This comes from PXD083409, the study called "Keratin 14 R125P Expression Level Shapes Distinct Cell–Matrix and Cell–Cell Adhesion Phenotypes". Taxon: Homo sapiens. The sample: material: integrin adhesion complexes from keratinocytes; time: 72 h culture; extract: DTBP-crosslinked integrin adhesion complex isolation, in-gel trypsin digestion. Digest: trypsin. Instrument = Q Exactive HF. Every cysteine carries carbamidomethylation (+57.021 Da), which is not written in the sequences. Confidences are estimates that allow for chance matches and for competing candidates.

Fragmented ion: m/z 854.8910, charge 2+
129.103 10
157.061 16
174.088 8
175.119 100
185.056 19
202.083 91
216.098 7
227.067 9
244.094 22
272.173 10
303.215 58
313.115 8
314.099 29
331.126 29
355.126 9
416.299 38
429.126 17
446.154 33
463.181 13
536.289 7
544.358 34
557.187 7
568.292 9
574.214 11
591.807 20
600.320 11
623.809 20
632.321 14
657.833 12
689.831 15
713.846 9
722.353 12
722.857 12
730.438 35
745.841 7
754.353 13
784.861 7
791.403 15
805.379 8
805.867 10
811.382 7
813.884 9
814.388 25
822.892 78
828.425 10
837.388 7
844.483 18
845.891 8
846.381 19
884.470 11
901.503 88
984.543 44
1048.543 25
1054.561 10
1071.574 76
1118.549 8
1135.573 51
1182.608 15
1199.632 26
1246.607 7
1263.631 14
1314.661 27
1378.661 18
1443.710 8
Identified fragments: 174.088: a2 | 175.119: y1 | 185.056: b2-NH3 | 202.083: b2 | 216.098: internal QS | 244.094: internal NE | 303.215: y2 | 313.115: b3-H2O | 314.099: b3-NH3 | 331.126: b3 | 416.299: y3 | 429.126: b4-NH3 | 446.154: b4 | 536.289: y9-CH4SO²⁺ | 544.358: y4 | 557.187: b5-NH3 | 568.292: y9²⁺ | 574.214: b5 | 600.320: y10-CH4SO²⁺ | 623.809: y10-NH3²⁺ | 632.321: y10²⁺ | 657.833: y11-CH4SO²⁺ | 689.831: y11²⁺ | 722.353: y12-CH4SO²⁺ | 722.857: y12-CH4SO²⁺ 13C | 730.438: y5 | 745.841: y12-NH3²⁺ | 754.353: y12²⁺ | 811.382: y13²⁺ | 822.892: p-CH4SO²⁺ | 844.483: y6 | 845.891: p-H2O²⁺ | 846.381: p-NH3²⁺ | 884.470: y7-NH3 | 901.503: y7 | 984.543: y8-CH4SO | 1048.543: y8 | 1071.574: y9-CH4SO | 1118.549: y9-NH3 | 1135.573: y9 | 1199.632: y10-CH4SO | 1246.607: y10-NH3 | 1263.631: y10 | 1314.661: y11-CH4SO | 1378.661: y11 | 1443.710: y12-CH4SO
Proposed sequence: SNEDQSM[Oxidation]GNWQIKR [99%]
Monoisotopic mass: 1707.7635 Da | Error: +2.3 ppm | Intensity explained: 85% | Bonds covered: 13 of 13 | Protein match: Prelamin-A/C (LMNA, P02545) | Location: 458-471 | Measured neutral mass: 1707.767 Da